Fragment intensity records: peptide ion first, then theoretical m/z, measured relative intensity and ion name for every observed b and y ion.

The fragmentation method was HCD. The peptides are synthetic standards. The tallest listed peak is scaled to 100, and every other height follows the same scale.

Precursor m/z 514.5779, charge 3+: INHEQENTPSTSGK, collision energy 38
'147.113': 24 (y1)
'204.134': 16 (y2)
'288.653': 18 (y6++)
'291.166': 36 (y3)
'479.246': 39 (y5)
'494.236': 16 (b4)
'576.299': 100 (y6)
'622.294': 17 (b5)
'751.337': 13 (b6)
'865.380': 16 (b7)

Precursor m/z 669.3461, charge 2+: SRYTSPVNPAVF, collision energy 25
'166.086': 7 (y1)
'244.140': 1 (b2)
'265.155': 18 (y2)
'346.672': 2 (b6++)
'396.206': 1 (b7++)
'407.204': 1 (b3)
'433.245': 24 (y4)
'453.227': 30 (b8++)
'501.754': 75 (b9++)
'508.251': 3 (b4)
'537.272': 83 (b10++)
'547.287': 2 (y5)
'586.807': 36 (b11++)
'595.283': 8 (b5)
'743.409': 3 (y7)
'791.405': 24 (b7)
'905.448': 100 (b8)
'1073.537': 59 (b10)
'1172.606': 7 (b11)

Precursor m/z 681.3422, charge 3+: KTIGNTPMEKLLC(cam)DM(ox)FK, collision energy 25
'147.113': 13 (y1)
'230.150': 14 (b2)
'294.181': 8 (y2)
'343.234': 7 (b3)
'441.217': 9 (y3)
'471.725': 4 (y7++)
'535.772': 10 (y8++)
'550.792': 7 (b10++)
'556.244': 5 (y4)
'600.294': 3 (y9++)
'607.334': 25 (b11++)
'615.346': 12 (b6)
'663.876': 21 (b12++)
'714.340': 13 (y11++)
'716.274': 19 (y5)
'743.891': 4 (b13++)
'764.864': 4 (y12++)
'801.405': 12 (b14++)
'821.885': 6 (y13++)
'829.358': 28 (y6)
'843.439': 12 (b8)
'850.396': 38 (y14++)
'874.923': 16 (b15++)
'906.938': 68 (y15++)
'942.442': 26 (y7)
'948.457': 16 (b16++)
'957.462': 100 (y16++)
'972.482': 18 (b9)
'1070.537': 9 (y8)
'1100.577': 5 (b10)

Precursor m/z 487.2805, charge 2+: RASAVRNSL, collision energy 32
'132.102': 19 (y1)
'219.134': 33 (y2)
'228.146': 6 (b2)
'321.196': 72 (b6++)
'333.177': 6 (y3)
'378.217': 44 (b7++)
'386.215': 38 (b4)
'421.733': 51 (b8++)
'485.283': 100 (b5)
'489.278': 10 (y4)
'588.346': 12 (y5)
'641.384': 5 (b6)
'659.383': 16 (y6)
'746.416': 65 (y7)
'817.453': 97 (y8)

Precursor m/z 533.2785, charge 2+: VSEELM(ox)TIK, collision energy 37
'147.113': 54 (y1)
'187.108': 54 (b2)
'260.197': 24 (y2)
'311.186': 4 (y5++)
'361.245': 62 (y3)
'508.280': 49 (y4)
'621.364': 56 (y5)
'750.407': 64 (y6)
'879.449': 45 (y7)
'966.481': 100 (y8)

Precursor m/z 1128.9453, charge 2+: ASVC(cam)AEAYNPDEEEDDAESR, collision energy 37
'159.076': 8 (b2)
'175.119': 25 (y1)
'258.145': 5 (b3)
'262.151': 65 (y2)
'391.194': 11 (y3)
'418.175': 11 (b4)
'462.231': 100 (y4)
'489.213': 4 (b5)
'577.258': 68 (y5)
'618.255': 5 (b6)
'689.292': 2 (b7)
'692.285': 21 (y6)
'821.327': 18 (y7)
'950.370': 23 (y8)
'1079.412': 42 (y9)
'1194.439': 11 (y10)
'1291.492': 85 (y11)
'1405.535': 26 (y12)
'1568.598': 19 (y13)
'1639.635': 13 (y14)
'1768.678': 4 (y15)
'1839.715': 2 (y16)

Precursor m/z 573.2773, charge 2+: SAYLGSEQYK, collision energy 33
'147.113': 4 (y1)
'159.076': 15 (b2)
'310.176': 15 (y2)
'322.140': 34 (b3)
'412.711': 1 (y7++)
'435.224': 1 (b4)
'438.235': 8 (y3)
'492.245': 1 (b5)
'494.243': 1 (y8++)
'567.277': 6 (y4)
'654.309': 11 (y5)
'711.331': 100 (y6)
'824.415': 44 (y7)
'987.478': 15 (y8)
'1058.515': 1 (y9)

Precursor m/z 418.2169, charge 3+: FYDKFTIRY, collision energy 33
'182.081': 10 (y1)
'311.139': 2 (b2)
'338.182': 8 (y2)
'414.242': 19 (y6++)
'451.266': 17 (y3)
'471.756': 19 (y7++)
'552.314': 60 (y4)
'554.261': 6 (b4)
'699.382': 100 (y5)
'827.477': 19 (y6)
'942.504': 16 (y7)